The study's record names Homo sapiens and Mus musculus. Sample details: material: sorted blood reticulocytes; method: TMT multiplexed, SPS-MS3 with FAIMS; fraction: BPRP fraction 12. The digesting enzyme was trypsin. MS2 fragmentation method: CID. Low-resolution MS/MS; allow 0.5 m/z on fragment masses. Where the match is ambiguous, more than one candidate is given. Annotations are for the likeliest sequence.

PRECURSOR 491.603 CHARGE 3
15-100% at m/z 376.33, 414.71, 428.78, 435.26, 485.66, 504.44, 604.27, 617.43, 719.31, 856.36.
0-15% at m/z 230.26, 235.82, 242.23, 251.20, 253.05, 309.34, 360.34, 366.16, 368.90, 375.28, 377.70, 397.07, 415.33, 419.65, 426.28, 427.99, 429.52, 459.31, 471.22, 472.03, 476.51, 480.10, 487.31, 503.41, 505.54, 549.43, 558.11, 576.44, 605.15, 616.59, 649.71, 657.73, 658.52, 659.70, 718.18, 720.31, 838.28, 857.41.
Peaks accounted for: 376.33 y1 +K[TMT6plex], 504.44 y2 +Q, 617.43 y3 +I, 309.34 y3(2+), 377.70 y4(2+) +H, 435.26 y5(2+) +D, 604.27 b3 +[TMT6plex]-MNE, 719.31 b4 +D, 856.36 b5 +H, 428.78 b5(2+), 549.43 b7(2+) +IQ, 487.31 y2-NH3, 426.28 y5-H2O(2+), 419.65 b5-H2O(2+), 505.54 y2 isotope, 605.15 b3 isotope, 720.31 b4 isotope, 857.41 b5 isotope
Best match: [TMT6plex]-MNEDHIQK[TMT6plex] (firm)
Formula: C57[13C]8H107N15[15N]2O19S
Matched intensity: 68%
Observed mass: 1471.787 Da
Stretches of unproven order: M1-E3